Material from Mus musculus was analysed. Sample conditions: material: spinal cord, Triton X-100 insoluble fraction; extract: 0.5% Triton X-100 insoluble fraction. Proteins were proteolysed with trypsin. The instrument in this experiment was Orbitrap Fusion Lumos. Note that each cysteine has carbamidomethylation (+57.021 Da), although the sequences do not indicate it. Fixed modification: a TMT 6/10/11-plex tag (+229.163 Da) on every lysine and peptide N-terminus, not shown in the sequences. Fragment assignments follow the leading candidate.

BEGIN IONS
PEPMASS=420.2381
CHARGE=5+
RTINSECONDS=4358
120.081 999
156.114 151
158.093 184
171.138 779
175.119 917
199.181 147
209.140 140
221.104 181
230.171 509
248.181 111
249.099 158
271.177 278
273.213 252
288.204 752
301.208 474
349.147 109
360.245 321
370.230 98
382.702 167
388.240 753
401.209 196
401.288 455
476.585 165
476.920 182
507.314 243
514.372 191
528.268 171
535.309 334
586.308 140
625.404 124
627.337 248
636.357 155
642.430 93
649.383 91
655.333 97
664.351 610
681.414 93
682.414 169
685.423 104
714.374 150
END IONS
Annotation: y1 (175.119), y2 (288.204), y3 (401.288), y4 (514.372), y5 (642.430), b1 (301.208), b2 (388.240), b3 (535.309), b4 (664.351), b5++ (401.209), b8++ (586.308), y1-NH3 (158.093), y2-NH3 (271.177), y5-NH3 (625.404), b2-H2O (370.230), a1 (273.213), a2 (360.245), a3 (507.314), a4 (636.357), immonium F (120.081), whole tag (230.171)
Proposed sequence: ASFEHVDRFHQLILR
Assignment confidence: 99%
Other possibilities: none close
PTMs: only the fixed ones | Calculated monoisotopic mass: 2096.1482 Da | Precursor mass error: +2.8 ppm | From protein: Ras-related protein M-Ras (Mras, O08989) | Position in protein: 98-112 | Stretches of unproven order: V6-R8, F9-H10